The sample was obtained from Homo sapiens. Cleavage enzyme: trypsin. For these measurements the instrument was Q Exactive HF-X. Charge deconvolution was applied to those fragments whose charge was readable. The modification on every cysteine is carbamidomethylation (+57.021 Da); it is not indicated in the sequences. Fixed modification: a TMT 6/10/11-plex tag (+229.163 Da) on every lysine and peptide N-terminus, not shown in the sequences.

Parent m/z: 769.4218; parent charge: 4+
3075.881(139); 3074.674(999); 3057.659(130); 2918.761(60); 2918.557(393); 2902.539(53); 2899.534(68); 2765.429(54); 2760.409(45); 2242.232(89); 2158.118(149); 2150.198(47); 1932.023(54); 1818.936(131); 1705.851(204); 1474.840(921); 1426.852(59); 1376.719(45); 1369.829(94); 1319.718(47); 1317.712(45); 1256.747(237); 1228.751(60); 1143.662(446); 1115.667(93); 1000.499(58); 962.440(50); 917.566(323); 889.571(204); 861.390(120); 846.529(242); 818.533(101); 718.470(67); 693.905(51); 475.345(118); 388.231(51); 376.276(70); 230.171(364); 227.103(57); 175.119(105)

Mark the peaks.
175.119,y1
230.171,cleaved tag
388.231,y3
718.470,b2
818.533,a3
846.529,b3
861.390,y7
889.571,a4
917.566,b4
962.440,y8
1115.667,a6
1143.662,b6
1228.751,a7
1256.747,b7
1369.829,b8
1376.719,y10
1426.852,b9
1705.851,y14
1818.936,y15
1932.023,y16
2158.118,y18
3074.674,precursor

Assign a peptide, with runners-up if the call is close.
MKQAPEILGSANGKTPSCEVNR [99%]

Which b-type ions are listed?
b2, b3, b4, b6, b7, b8 and b9.

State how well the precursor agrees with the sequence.
m/z calculated: 769.4228. Resulting error: -1.3 ppm.

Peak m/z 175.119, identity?
The ion y1 accounts for m/z 175.119: the last residue (R), charge 1+.

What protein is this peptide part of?
Histone-lysine N-methyltransferase NSD2 (NSD2, O96028), residues 21 to 42.